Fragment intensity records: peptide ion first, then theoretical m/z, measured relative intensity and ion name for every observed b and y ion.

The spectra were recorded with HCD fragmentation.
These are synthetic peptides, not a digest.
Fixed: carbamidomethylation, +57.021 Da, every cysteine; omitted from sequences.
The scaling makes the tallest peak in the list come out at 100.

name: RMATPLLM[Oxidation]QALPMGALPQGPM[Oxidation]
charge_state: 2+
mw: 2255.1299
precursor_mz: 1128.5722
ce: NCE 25
peakList:
  166.053: 4.91  # y1
  263.106: 52.88  # y2
  320.127: 21.30  # y3
  460.234: 9.83  # b4
  545.239: 100.00  # y5
  658.323: 8.96  # y6
  783.455: 4.66  # b7
  997.523: 16.59  # b19^2
  1014.475: 16.35  # y10
  1242.670: 17.74  # b11
  1711.906: 31.20  # b16

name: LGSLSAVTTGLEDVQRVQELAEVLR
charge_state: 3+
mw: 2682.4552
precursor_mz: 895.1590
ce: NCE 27
peakList:
  171.113: 6.50  # b2
  175.119: 3.24  # y1
  258.145: 26.07  # b3
  288.203: 0.58  # y2
  371.229: 10.25  # b4
  387.271: 1.83  # y3
  458.261: 8.83  # b5
  529.298: 12.46  # b6
  587.351: 1.43  # y5
  606.857: 2.88  # y10^2
  628.366: 11.75  # b7
  670.886: 2.92  # y11^2
  720.420: 8.76  # y12^2
  729.414: 3.55  # b8
  777.934: 6.21  # y13^2
  814.436: 1.67  # b16^2
  830.462: 3.24  # b9
  842.455: 10.30  # y14^2
  863.970: 0.95  # b17^2
  887.483: 1.50  # b10
  898.997: 8.62  # y15^2
  927.508: 40.70  # y16^2
  928.000: 37.67  # b18^2
  957.536: 2.37  # y8
  978.031: 30.86  # y17^2
  1028.555: 100.00  # y18^2
  1056.605: 1.91  # y9
  1078.089: 54.98  # y19^2
  1113.608: 38.26  # y20^2
  1129.610: 0.88  # b12
  1149.103: 3.10  # b22^2
  1157.124: 47.22  # y21^2
  1213.666: 4.59  # y22^2
  1257.182: 1.97  # y23^2
  1285.693: 3.26  # y24^2

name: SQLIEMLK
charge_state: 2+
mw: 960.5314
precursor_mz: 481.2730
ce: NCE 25
peakList:
  147.113: 6.73  # y1
  216.098: 66.31  # b2
  260.197: 3.99  # y2
  329.182: 13.89  # b3
  391.237: 4.70  # y3
  437.757: 0.70  # y7^2
  442.266: 0.94  # b4
  520.280: 15.27  # y4
  633.364: 38.70  # y5
  702.349: 0.93  # b6
  746.448: 100.00  # y6

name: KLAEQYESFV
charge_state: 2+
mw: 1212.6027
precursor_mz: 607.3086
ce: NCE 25
peakList:
  118.086: 40.65  # y1
  242.186: 3.24  # b2
  265.155: 60.25  # y2
  313.223: 7.05  # b3
  352.187: 11.70  # y3
  367.198: 1.46  # b6^2
  431.719: 6.85  # b7^2
  442.266: 10.20  # b4
  475.235: 18.05  # b8^2
  481.229: 3.34  # y4
  548.769: 7.98  # b9^2
  570.325: 13.39  # b5
  644.293: 6.01  # y5
  733.388: 18.44  # b6
  772.351: 3.29  # y6
  862.430: 42.63  # b7
  949.463: 100.00  # b8
  1096.531: 57.86  # b9

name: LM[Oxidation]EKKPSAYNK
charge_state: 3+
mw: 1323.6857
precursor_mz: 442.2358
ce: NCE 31
peakList:
  147.113: 81.35  # y1
  261.127: 33.94  # b2
  261.156: 35.99  # y2
  340.174: 55.96  # y6^2
  424.219: 24.19  # y3
  532.776: 64.65  # b9^2
  532.790: 64.65  # y9^2
  582.288: 58.89  # y5
  606.308: 100.00  # y10^2
  679.341: 98.97  # y6

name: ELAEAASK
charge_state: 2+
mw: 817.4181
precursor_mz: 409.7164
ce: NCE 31
peakList:
  147.113: 100.00  # y1
  234.145: 39.58  # y2
  243.134: 23.14  # b2
  305.182: 19.21  # y3
  376.219: 56.30  # y4
  505.262: 22.55  # y5
  576.299: 62.94  # y6

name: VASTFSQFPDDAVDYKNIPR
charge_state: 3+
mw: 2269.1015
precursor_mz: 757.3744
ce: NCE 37
peakList:
  171.113: 47.90  # b2
  175.119: 16.48  # y1
  258.145: 9.86  # b3
  272.172: 41.60  # y2
  385.256: 12.65  # y3
  395.732: 8.04  # y6^2
  499.299: 32.35  # y4
  595.812: 10.20  # y10^2
  627.394: 23.06  # y5
  653.325: 12.24  # y11^2
  701.852: 45.63  # y12^2
  775.386: 27.83  # y13^2
  790.457: 71.83  # y6
  905.484: 82.23  # y7
  1004.552: 26.61  # y8
  1075.589: 30.52  # y9
  1190.616: 20.78  # y10
  1305.643: 23.36  # y11
  1402.696: 100.00  # y12

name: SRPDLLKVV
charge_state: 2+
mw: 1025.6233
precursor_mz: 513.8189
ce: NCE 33
peakList:
  118.086: 4.19  # y1
  217.155: 16.77  # y2
  244.140: 5.51  # b2
  345.250: 5.71  # y3
  405.745: 1.55  # b7^2
  455.279: 53.66  # b8^2
  456.220: 20.86  # b4
  569.304: 34.47  # b5
  682.388: 100.00  # b6
  810.483: 57.76  # b7
  909.552: 2.14  # b8

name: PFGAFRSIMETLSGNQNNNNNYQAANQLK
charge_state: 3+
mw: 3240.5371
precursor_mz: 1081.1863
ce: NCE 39
peakList:
  147.113: 45.34  # y1
  245.128: 37.55  # b2
  260.197: 45.04  # y2
  302.150: 20.96  # b3
  373.187: 34.28  # b4
  388.255: 14.72  # y3
  502.298: 79.49  # y4
  568.781: 18.47  # b10^2
  573.336: 55.03  # y5
  644.373: 100.00  # y6
  763.389: 31.84  # b7
  772.431: 22.08  # y7
  876.473: 34.35  # b8
  1007.513: 17.46  # b9
  1049.537: 16.27  # y9
  1136.556: 46.24  # b10
  1237.603: 37.82  # b11
  1350.688: 19.95  # b12
  1437.719: 37.74  # b13
  1494.741: 19.56  # b14

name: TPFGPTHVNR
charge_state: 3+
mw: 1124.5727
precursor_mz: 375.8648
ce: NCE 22
peakList:
  175.119: 2.17  # y1
  194.619: 0.32  # y3^2
  199.108: 13.71  # b2
  263.148: 6.61  # y4^2
  289.162: 6.11  # y2
  313.672: 1.39  # y5^2
  346.176: 2.53  # b3
  362.198: 23.68  # y6^2
  369.682: 2.97  # b7^2
  388.230: 15.69  # y3
  390.709: 61.19  # y7^2
  403.198: 1.62  # b4
  419.216: 0.45  # b8^2
  464.243: 100.00  # y8^2
  476.238: 0.20  # b9^2
  500.250: 0.66  # b5
  512.770: 34.35  # y9^2
  525.289: 6.17  # y4
  601.298: 1.12  # b6
  626.337: 2.62  # y5
  723.390: 2.79  # y6
  738.357: 0.42  # b7
  780.411: 5.33  # y7
  927.480: 0.89  # y8

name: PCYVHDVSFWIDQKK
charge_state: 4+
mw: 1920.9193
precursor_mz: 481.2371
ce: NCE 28
peakList:
  147.113: 15.27  # y1
  202.137: 5.99  # y3^2
  258.091: 5.90  # b2
  259.650: 7.88  # y4^2
  275.208: 7.31  # y2
  316.192: 15.61  # y5^2
  329.144: 13.81  # b5^2
  386.658: 21.46  # b6^2
  403.266: 12.81  # y3
  409.232: 10.10  # y6^2
  421.154: 5.06  # b3
  436.192: 16.76  # b7^2
  468.242: 5.13  # y11^3
  479.708: 43.38  # b8^2
  482.766: 3.45  # y7^2
  501.265: 8.26  # y12^3
  518.293: 100.00  # y4
  520.222: 7.36  # b4
  526.282: 10.39  # y8^2
  553.242: 20.67  # b9^2
  575.816: 9.44  # y9^2
  608.963: 13.24  # y14^3
  631.377: 65.72  # y5
  633.330: 15.27  # y10^2
  646.282: 16.05  # b10^2
  701.859: 4.42  # y11^2
  760.337: 4.15  # b12^2
  817.457: 8.95  # y6
  871.377: 5.13  # b7
  958.409: 8.59  # b8
  1105.477: 16.24  # b9

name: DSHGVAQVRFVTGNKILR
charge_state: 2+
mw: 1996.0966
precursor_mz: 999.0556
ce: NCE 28
peakList:
  175.119: 17.07  # y1
  288.203: 1.63  # y2
  340.125: 1.64  # b3
  397.147: 2.99  # b4
  496.215: 3.48  # b5
  567.252: 1.93  # b6
  695.311: 1.40  # b7
  700.446: 2.38  # y6
  798.916: 2.90  # b15^2
  829.497: 2.72  # y15^2
  855.458: 3.82  # b16^2
  898.026: 3.34  # y16^2
  912.000: 4.42  # b17^2
  941.542: 100.00  # y17^2
  950.480: 2.45  # b9
  1047.631: 2.68  # y9
  1196.617: 1.79  # b11
  1822.992: 2.81  # b17